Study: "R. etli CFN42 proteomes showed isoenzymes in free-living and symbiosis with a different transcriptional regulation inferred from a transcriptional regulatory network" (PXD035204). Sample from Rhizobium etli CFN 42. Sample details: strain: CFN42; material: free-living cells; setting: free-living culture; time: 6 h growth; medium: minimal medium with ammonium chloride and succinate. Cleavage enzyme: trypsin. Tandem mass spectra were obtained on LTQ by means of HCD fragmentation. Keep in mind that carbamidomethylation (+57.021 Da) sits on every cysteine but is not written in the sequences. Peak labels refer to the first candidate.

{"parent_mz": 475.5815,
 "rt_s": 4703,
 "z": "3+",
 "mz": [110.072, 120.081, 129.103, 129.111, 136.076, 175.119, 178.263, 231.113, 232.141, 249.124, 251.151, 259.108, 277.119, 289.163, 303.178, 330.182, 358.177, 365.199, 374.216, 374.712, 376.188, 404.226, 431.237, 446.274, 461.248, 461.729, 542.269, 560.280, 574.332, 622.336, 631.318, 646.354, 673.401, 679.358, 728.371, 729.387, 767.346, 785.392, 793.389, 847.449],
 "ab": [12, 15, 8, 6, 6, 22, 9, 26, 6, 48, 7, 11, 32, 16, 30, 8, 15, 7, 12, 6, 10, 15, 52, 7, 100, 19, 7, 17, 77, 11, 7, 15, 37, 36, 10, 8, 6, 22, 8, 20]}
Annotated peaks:
110.072,imm H
120.081,imm F
175.119,y1+
249.124,a2+
251.151,internal-LH
259.108,b2-H2O+
277.119,b2+
303.178,y3+
374.216,y4+
431.237,y5+
461.729,y10++
542.269,y6-H2O+
560.280,y6+
622.336,b5-H2O+
631.318,y7+
679.358,b6-H2O+
728.371,y8+
785.392,y9+
847.449,b8-H2O+
Peptide call: EFLLHGPAEGAGAR
Confidence in the match: 99%
Precursor error: +1.3 ppm | Backbone bonds with an ion: 10 of 13 | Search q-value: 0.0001 | Measured neutral mass: 1423.723 Da
Probable second peptide in the scan: EFVLGGATR [z=2] - b3+ 376.188, y4+ 404.226, y5+ 461.248, y6+ 574.332, y7+ 673.401